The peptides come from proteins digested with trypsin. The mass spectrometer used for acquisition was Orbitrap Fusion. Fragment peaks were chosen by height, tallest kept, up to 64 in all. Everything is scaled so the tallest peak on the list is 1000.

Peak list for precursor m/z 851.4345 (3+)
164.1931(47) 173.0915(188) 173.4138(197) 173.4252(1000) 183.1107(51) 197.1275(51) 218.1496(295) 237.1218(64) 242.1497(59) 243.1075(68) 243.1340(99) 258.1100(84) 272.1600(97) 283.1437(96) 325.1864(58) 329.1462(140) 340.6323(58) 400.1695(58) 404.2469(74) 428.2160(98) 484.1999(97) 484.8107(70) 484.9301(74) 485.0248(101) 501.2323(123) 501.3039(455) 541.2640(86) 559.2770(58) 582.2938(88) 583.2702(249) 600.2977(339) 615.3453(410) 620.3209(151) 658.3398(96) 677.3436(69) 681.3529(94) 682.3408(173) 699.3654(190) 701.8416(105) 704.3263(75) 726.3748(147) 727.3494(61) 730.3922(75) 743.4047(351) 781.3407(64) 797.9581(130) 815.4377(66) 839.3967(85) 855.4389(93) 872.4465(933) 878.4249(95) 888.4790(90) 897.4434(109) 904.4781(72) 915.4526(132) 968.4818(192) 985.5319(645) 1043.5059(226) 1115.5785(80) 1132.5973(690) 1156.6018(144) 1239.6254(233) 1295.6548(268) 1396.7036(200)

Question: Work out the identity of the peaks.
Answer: y2+ 218.1496, y4+ 404.2469, y5+ 501.3039, y6+ 615.3453, y7+ 743.4047, y8+ 872.4465, y9+ 985.5319, y10+ 1132.5973, y11+ 1295.6548, y12+ 1396.7036, b2+ 173.0915, b3+ 272.1600, b5+ 501.2323, b6+ 600.2977, b7+ 699.3654, b10+ 1043.5059, y5-H2O++ 242.1497, y7-NH3+ 726.3748, y8-NH3++ 428.2160, y10-NH3+ 1115.5785, y17-NH3++ 968.4818, b5-NH3+ 484.1999, b6-H2O+ 582.2938, b6-NH3+ 583.2702, b7-H2O+ 681.3529, b7-NH3+ 682.3408, b12-H2O+ 1239.6254, int. QN 243.1075, int. LE 243.1340, int. EQ 258.1100, int. VDN 329.1462

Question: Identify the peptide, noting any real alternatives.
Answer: {"TAVDNVVSEQLTYFLEQNPSVAK": "99%"}

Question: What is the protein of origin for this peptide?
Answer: DNA gyrase subunit B (gyrB, C0CSZ8, [Clostridium] asparagiforme), residues 349 to 371.

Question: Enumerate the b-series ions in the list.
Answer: b2, b3, b5, b6, b7 and b10.